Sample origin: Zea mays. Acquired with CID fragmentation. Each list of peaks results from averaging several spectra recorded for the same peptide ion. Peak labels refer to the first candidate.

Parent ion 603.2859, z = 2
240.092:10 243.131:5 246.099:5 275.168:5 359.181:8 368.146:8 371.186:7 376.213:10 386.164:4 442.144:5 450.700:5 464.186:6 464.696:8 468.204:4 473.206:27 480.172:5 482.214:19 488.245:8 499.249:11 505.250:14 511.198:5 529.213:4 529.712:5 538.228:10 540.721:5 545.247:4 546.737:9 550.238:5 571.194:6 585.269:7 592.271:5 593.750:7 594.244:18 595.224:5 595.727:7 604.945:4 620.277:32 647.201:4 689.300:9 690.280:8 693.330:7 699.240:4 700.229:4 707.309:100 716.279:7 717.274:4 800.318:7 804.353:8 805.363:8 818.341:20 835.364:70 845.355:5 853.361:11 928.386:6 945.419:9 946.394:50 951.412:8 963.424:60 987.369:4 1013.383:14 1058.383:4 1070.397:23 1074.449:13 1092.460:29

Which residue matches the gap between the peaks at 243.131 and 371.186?
Gap 128.055: glutamine (Q), residue mass 128.059.

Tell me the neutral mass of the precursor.
The neutral mass is 1204.557 Da, from (m/z − 1.00728) × 2.

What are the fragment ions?
376.213 y(3)
505.250 y(4)
620.277 y(5)
707.309 y(6)
835.364 y(7)
963.424 y(8)
482.214 y(8)^2
1092.460 y(9)
546.737 y(9)^2
243.131 b(2)
371.186 b(3)
499.249 b(4)
359.181 y(3)-NH3
689.300 y(6)-H2O
690.280 y(6)-NH3
818.341 y(7)-NH3
945.419 y(8)-H2O
946.394 y(8)-NH3
473.206 y(8)-H2O^2
1074.449 y(9)-H2O
538.228 y(9)-NH3^2
368.146 internal-EQQ-H2O
386.164 internal-EQQ

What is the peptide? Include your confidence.
IEQQSDEQTK [very high]

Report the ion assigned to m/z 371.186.
Identity of m/z 371.186: b(3) - the first 3 residues (IEQ), charge 1+.

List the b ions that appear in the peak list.
b2, b3 and b4.

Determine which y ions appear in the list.
y3, y4, y5, y6, y7, y8 and y9.

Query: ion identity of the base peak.
The ion at m/z 707.309 is y(6), corresponding to the last 6 residues (SDEQTK), charge 1+.